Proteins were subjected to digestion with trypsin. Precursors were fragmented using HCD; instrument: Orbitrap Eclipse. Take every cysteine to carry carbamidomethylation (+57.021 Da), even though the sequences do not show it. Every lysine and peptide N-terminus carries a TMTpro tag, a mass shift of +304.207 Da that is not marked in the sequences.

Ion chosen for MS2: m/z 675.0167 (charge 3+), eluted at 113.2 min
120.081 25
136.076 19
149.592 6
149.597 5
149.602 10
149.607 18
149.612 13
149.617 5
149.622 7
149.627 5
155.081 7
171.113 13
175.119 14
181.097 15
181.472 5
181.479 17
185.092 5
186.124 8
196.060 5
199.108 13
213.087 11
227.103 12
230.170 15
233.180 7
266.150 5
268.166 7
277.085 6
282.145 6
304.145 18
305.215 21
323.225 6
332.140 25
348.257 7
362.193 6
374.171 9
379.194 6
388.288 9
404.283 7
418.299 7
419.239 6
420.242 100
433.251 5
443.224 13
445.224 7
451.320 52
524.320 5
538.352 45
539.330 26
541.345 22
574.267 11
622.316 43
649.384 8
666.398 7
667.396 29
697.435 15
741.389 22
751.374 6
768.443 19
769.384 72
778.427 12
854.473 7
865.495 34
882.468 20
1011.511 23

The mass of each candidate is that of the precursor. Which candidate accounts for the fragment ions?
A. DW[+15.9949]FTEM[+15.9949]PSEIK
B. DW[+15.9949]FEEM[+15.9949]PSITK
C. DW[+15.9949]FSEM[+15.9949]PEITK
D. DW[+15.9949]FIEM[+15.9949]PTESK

Answer D: DW[+15.9949]FIEM[+15.9949]PTESK. Matched b and y ions stand at 4 for A, 4 for B, 4 for C and 11 for D.

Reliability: 0.90
Peak identities:
immonium F	120.081
internal PT-CO	171.113
internal PT-H2O	181.097
internal PT	199.108
internal EM[+15.9949]	277.085
tag ion	305.215
b1	420.242
y5++	433.251
y1	451.320
y2	538.352
b2	622.316
y3-H2O	649.384
y3	667.396
a3	741.389
b3-H2O	751.374
y4	768.443
b3	769.384
a4	854.473
y5	865.495
b4	882.468
b5	1011.511